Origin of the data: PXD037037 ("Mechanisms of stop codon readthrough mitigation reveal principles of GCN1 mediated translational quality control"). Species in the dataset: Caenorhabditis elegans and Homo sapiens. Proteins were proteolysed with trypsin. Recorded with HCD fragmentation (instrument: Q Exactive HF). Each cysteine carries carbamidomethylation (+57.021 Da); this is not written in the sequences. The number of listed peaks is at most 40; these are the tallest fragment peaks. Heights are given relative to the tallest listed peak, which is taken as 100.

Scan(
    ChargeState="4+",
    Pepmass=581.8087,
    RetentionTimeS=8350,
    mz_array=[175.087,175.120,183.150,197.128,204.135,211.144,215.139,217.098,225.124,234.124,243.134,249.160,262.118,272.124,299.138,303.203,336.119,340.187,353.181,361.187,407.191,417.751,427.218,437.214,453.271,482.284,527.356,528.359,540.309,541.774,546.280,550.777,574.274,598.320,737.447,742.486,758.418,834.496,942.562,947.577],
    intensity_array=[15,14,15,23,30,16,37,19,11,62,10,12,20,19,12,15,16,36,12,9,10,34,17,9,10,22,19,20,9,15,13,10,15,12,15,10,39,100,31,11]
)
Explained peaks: y2+ +GK 204.135; y3+ +V 303.203; y9+ 942.562; y10++ +H 540.309; y14++ 758.418; b2+ +NF 262.118; b3+ +V 361.187; a2+ 234.124; int(VGD) 272.124; int(GDY) 336.119; int(GLEH) 437.214
Candidates: {"NFVGDYIGLEHHPTLQSLVGK": 0.90}
Mods: none
Elemental formula: C106H162N28O31
Monoisotopic mass: 2323.1961 Da
Precursor mass error: +4.1 ppm
Matched intensity: 31%
Bond coverage: 7 of 20
Protein match: Unconventional myosin-Ie (hum-1, Q19901)
Position in protein: 738-758
Observed mass: 2323.206 Da